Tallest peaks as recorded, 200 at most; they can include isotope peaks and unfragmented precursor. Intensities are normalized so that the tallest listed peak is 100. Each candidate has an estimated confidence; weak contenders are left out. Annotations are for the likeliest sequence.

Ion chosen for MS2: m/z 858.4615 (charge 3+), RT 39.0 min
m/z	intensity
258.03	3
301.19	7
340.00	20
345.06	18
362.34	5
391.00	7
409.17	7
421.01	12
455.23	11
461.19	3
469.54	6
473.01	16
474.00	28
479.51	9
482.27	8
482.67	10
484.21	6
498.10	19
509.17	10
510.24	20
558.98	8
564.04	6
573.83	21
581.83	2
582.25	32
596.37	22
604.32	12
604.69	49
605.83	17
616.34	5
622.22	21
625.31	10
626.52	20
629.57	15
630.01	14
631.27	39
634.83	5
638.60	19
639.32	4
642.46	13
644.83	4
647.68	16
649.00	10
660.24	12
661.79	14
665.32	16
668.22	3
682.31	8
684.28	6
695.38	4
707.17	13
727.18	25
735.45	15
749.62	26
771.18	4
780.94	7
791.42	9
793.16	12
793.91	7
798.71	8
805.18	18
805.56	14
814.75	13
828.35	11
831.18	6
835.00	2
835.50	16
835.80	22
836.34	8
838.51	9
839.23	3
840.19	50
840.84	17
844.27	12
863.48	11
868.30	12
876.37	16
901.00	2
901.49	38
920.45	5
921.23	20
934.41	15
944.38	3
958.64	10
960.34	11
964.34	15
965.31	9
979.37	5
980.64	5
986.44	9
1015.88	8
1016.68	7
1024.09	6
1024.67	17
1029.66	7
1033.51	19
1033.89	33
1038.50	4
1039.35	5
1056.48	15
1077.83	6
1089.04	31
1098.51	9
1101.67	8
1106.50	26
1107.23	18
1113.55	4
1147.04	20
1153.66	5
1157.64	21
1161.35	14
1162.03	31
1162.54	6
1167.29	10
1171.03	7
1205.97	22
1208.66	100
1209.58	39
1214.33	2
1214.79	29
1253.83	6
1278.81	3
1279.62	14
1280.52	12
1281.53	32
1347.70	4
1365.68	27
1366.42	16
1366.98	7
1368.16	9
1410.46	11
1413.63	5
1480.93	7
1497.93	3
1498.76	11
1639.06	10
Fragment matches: 362.34 -> y3 +QSK; 509.17 -> y4 +F; 622.22 -> y5 +L; 735.45 -> y6 +I; 964.34 -> y8 +QT; 1208.66 -> y10 +PF; 604.69 -> y10++; 1279.62 -> y11 +A; 1497.93 -> y13 +SM; 749.62 -> y13++; 876.37 -> b8; 582.25 -> b11++ +TVS; 647.68 -> b12++ +M; 1365.68 -> b13 +A; 805.56 -> b15++ +PF; 1106.50 -> b20++; 1214.33 -> b22++ +QS; 345.06 -> y3-NH3; 604.32 -> y5-H2O; 1347.70 -> b13-H2O; 1162.03 -> b21-H2O++ or b21-NH3++; 965.31 -> y8 isotope; 1209.58 -> y10 isotope; 1280.52 -> y11 isotope
Top candidate: TYVKGDVITVSMAPFQTILFQSK (confidence 0.99)
Molecular formula: C119H189N27O34S
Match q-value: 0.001
Source protein: PRIT domain-containing protein (A0AAU7BBB6)

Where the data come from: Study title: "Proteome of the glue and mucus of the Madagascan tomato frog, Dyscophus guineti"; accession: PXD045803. The sample is from Dyscophus guineti. Conditions of this sample: time: adult. Proteolysis was carried out with trypsin. Mass spectrometer: Q Exactive. Low-resolution MS/MS; allow 0.5 m/z on fragment masses.